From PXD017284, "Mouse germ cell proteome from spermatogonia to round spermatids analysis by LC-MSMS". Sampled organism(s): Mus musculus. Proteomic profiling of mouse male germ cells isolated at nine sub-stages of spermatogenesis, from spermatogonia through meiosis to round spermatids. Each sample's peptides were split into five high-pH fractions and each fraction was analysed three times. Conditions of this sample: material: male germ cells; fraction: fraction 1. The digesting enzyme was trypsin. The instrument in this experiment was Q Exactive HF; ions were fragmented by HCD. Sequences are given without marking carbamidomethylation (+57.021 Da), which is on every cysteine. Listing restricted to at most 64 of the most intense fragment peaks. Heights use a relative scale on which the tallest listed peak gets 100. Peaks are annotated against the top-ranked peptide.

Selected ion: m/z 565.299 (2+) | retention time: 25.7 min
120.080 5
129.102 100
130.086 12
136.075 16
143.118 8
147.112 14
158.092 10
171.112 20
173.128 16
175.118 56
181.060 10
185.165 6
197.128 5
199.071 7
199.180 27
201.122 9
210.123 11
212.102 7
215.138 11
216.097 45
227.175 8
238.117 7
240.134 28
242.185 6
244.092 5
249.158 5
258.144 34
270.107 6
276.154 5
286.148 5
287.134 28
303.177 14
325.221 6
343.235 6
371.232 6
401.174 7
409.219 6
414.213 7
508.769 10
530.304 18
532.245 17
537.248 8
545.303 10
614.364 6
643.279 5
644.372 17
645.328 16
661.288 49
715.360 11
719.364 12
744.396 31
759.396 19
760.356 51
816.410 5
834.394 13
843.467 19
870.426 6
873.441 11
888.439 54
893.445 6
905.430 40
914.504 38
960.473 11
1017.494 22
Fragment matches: 158.092 -> y_1-NH3, 175.118 -> y_1, 199.071 -> b_2-NH3, 216.097 -> b_2, 270.107 -> b_3-NH3, 287.134 -> b_3, 530.304 -> y_4, 645.328 -> y_5, 744.396 -> y_6, 843.467 -> y_7, 914.504 -> y_8
Rank 1: SQAVVDQINR
Confidence: confident
Could also be: none in contention
Explained intensity: 25%
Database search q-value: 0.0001
Protein match: Folliculin-interacting protein 1 (Fnip1, Q68FD7)
Organism: Mus musculus